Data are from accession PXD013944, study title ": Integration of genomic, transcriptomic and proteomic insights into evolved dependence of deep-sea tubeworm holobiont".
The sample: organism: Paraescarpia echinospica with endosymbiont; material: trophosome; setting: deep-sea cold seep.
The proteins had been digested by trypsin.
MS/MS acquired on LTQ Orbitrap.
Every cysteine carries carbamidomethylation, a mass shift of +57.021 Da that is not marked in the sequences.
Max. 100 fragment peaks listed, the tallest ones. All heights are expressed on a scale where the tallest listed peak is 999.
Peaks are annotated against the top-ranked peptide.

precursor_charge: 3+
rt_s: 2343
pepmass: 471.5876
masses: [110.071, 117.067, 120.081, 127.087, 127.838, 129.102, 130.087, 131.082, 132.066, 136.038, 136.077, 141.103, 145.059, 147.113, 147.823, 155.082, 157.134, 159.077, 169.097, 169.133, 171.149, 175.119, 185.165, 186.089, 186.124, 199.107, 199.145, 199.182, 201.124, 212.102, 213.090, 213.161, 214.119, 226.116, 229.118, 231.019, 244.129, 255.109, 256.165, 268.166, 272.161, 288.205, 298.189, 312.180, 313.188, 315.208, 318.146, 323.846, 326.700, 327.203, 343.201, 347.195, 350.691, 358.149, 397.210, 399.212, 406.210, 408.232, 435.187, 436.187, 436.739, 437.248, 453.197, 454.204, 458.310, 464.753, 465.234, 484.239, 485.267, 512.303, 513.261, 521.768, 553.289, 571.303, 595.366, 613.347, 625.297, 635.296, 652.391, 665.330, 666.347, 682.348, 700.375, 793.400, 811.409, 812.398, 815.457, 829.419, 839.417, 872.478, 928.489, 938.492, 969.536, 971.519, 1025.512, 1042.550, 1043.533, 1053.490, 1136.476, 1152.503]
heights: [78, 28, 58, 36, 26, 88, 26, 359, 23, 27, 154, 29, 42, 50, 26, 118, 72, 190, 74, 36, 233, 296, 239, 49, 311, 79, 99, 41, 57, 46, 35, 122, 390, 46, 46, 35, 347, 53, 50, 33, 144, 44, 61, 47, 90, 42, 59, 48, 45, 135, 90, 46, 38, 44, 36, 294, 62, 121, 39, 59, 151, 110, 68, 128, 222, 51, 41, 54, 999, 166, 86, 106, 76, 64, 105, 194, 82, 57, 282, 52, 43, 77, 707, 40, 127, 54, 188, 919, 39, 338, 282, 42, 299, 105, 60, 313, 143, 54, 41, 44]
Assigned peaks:
| m/z | ion |
|---|---|
| 175.119 | y1 +R |
| 312.180 | y2 +H |
| 399.212 | y3 +S |
| 512.303 | y4 +L |
| 613.347 | y5 +T |
| 700.375 | y6 +S |
| 350.691 | y6^2+ |
| 829.419 | y7 +E |
| 928.489 | y8 +V |
| 464.753 | y8^2+ |
| 521.768 | y9^2+ +N |
| 571.303 | y10^2+ +V |
| 159.077 | b2 +SA |
| 272.161 | b3 +I |
| 485.267 | b5 +VN |
| 811.409 | y7-18 |
| 812.398 | y7-17 |
| 406.210 | y7-18^2+ |
| 1025.512 | y9-17 |
| 513.261 | y9-17^2+ |
| 131.082 | a2 |
| 185.165 | int. IV-28 |
| 186.124 | int. VN-28 |
| 201.124 | int. LS |
| 213.161 | int. IV |
| 214.119 | int. VN |
| 229.118 | int. VE |
| 313.188 | int. VNV |
| 327.203 | int. IVN |
| 110.071 | immonium H |
Sequence: SAIVNVESTLSHR, probability 99%
PTMs: none; Molecular formula: C59H101N19O21; Precursor mass error: -0.7 ppm; Matched intensity: 53%; Backbone bonds with an ion: 11 of 12; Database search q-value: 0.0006; Order not shown by the fragments: S1-A2